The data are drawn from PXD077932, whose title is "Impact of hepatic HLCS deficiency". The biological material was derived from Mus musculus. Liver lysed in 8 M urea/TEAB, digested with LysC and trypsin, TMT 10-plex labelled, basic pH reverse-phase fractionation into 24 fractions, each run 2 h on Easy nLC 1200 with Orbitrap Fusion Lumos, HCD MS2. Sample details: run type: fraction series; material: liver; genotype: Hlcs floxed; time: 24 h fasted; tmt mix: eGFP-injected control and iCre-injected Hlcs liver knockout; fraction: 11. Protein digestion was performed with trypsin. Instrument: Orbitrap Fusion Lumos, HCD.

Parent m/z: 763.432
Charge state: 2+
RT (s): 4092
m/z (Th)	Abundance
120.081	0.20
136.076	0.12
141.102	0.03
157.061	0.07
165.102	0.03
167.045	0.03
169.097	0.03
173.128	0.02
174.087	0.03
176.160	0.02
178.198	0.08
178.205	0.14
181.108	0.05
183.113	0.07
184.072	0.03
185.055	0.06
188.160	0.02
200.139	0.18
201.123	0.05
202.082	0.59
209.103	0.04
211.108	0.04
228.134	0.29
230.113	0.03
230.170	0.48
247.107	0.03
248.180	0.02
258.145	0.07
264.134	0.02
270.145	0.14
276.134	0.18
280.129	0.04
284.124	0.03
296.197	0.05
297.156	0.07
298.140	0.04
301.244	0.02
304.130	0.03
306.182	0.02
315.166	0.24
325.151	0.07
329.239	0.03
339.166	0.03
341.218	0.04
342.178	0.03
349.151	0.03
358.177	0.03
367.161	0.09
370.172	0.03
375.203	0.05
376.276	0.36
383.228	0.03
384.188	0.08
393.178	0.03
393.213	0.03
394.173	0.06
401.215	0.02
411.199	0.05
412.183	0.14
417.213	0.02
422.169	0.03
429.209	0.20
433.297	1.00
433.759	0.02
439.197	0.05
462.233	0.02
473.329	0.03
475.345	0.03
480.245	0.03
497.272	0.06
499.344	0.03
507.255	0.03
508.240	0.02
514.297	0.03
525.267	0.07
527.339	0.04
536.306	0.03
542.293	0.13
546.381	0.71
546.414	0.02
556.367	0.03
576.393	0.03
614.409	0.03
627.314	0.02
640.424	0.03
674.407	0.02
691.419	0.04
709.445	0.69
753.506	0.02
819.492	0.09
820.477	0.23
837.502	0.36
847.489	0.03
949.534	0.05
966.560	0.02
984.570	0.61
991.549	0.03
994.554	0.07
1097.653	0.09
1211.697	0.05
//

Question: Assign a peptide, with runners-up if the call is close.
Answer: SNLNIFQYIGK[TMT6plex] (99%)

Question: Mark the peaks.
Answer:
376.276 → y1 +K[TMT6plex]
433.297 → y2 +G
546.381 → y3 +I
709.445 → y4 +Y
837.502 → y5 +Q
984.570 → y6 +F
1097.653 → y7 +I
1211.697 → y8 +N
202.082 → b2 +SN
315.166 → b3 +L
429.209 → b4 +N
542.293 → b5 +I
820.477 → y5-17
184.072 → b2-18
185.055 → b2-17
297.156 → b3-18
298.140 → b3-17
411.199 → b4-18
412.183 → b4-17
525.267 → b5-17
174.087 → a2
401.215 → a4
514.297 → a5
200.139 → internal NL-28
228.134 → internal NL
276.134 → internal FQ
341.218 → internal LNI
342.178 → internal NLN
375.203 → internal NIF
439.197 → internal FQY
462.233 → internal QYIG
120.081 → immonium F
136.076 → immonium Y
230.170 → cleaved tag